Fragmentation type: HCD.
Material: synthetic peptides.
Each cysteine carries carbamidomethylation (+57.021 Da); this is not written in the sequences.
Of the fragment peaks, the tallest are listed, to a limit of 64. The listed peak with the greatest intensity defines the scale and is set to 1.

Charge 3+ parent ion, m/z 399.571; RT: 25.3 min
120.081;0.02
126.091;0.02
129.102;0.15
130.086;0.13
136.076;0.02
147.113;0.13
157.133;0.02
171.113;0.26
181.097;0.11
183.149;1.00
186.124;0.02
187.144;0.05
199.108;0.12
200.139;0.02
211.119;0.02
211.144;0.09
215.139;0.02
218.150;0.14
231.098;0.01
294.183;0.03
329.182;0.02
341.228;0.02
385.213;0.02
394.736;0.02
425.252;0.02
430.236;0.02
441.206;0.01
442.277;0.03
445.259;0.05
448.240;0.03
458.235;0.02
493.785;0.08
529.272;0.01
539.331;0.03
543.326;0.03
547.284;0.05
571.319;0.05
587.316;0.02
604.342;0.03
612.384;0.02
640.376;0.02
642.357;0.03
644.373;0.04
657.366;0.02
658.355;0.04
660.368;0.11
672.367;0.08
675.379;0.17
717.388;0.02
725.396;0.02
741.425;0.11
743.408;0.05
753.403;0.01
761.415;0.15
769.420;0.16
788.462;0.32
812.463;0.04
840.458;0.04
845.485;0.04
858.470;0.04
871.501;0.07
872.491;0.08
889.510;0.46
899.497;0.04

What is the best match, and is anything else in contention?
#1 PIPTLARTEAK	99%

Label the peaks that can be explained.
- 129.102: y1-H2O
- 130.086: y1-NH3
- 147.113: y1
- 171.113: internal PT-CO
- 181.097: internal PT-H2O
- 183.149: a2
- 187.144: internal TL-CO
- 199.108: internal PT
- 200.139: y2-H2O
- 211.144: b2
- 215.139: internal TL
- 218.150: y2
- 231.098: internal TE
- 329.182: y3-H2O
- 341.228: internal LAR
- 394.736: y7^2
- 442.277: internal TLAR
- 445.259: y8^2
- 448.240: y4
- 458.235: internal ARTE
- 493.785: y9^2
- 539.331: internal PTLAR
- 587.316: y5-NH3
- 604.342: y5
- 640.376: internal PTLART
- 657.366: y6-H2O
- 658.355: y6-NH3
- 675.379: y6
- 788.462: y7
- 871.501: y8-H2O
- 872.491: y8-NH3
- 889.510: y8